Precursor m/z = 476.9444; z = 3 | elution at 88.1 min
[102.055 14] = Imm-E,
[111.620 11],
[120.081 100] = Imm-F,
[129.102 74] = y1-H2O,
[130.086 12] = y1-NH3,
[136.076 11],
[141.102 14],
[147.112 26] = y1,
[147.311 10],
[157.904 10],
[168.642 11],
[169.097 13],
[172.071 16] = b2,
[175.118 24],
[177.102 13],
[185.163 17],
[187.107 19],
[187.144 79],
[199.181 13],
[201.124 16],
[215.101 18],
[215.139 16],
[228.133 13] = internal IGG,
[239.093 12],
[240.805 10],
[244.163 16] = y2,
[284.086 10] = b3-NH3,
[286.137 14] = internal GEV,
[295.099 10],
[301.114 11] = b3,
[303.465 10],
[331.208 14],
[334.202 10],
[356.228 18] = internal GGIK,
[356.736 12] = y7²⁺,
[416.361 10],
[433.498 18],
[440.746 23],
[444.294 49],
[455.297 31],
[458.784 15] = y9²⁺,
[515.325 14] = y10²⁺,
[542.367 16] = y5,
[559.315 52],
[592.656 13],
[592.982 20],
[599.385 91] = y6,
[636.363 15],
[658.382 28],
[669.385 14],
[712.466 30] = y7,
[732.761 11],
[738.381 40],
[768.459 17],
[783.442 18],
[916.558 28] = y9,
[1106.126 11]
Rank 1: NGEVLGFIGGIKPK
Chance of being right: 0.99
Not ruled out: n/a
Formula: C66H109N17O18 | Explained intensity: 42% | Bonds covered: 9 of 13 | Protein match: Glycosyltransferase (BATR1942_15665, A0ABM5M1T8) | Location: 221-234 | Order not shown by the fragments: N1-G2, G6-F7, G10-K12

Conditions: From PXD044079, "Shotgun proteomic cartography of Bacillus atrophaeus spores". The specimen is from Bacillus atrophaeus ATCC 9372. Conditions of this sample: strain: ATCC 9372; material: spores; extract: SDS-PAGE single band, trypsin digest. The peptides result from digestion with trypsin. Spectra from Q Exactive HF.